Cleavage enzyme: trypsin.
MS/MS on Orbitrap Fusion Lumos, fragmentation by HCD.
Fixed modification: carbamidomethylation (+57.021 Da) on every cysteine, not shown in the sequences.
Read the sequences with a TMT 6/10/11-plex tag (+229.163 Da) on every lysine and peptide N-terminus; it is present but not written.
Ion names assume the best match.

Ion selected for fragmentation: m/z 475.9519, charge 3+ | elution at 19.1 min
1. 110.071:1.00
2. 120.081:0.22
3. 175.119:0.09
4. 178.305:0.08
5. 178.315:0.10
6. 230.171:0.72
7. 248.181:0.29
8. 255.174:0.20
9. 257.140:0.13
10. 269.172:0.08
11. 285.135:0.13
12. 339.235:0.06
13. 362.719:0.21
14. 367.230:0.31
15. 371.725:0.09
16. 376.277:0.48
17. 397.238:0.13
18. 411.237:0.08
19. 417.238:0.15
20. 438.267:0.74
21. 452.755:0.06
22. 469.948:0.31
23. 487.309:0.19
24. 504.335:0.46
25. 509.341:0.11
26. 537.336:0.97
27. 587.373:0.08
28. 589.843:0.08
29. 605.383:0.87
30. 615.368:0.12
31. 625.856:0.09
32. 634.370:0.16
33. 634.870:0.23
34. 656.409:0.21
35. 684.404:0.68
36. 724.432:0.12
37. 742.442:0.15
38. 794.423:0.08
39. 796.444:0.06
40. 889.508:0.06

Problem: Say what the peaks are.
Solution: 376.277 [y_1+ +K], 504.335 [y_2+ +Q], 605.383 [y_3+ +T], 742.442 [y_4+ +H], 371.725 [y_4++], 889.508 [y_5+ +F], 367.230 [b_1+ +H], 438.267 [b_2+ +A], 537.336 [b_3+ +V], 269.172 [b_3++], 684.404 [b_4+ +F], 411.237 [b_5++ +H], 487.309 [y_2-NH3+], 587.373 [y_3-H2O+], 724.432 [y_4-H2O+], 362.719 [y_4-H2O++], 452.755 [b_6-H2O++], 339.235 [a_1+], 509.341 [a_3+], 656.409 [a_4+], 469.948 [precursor-H2O+++], 257.140 [internal FH-CO], 285.135 [internal FH], 110.071 [imm. H], 120.081 [imm. F], 230.171 [cleaved tag]

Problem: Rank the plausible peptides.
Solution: HAVFHTQK
Match confidence: confident

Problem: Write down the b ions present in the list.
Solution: b1, b2, b3, b4 and b5.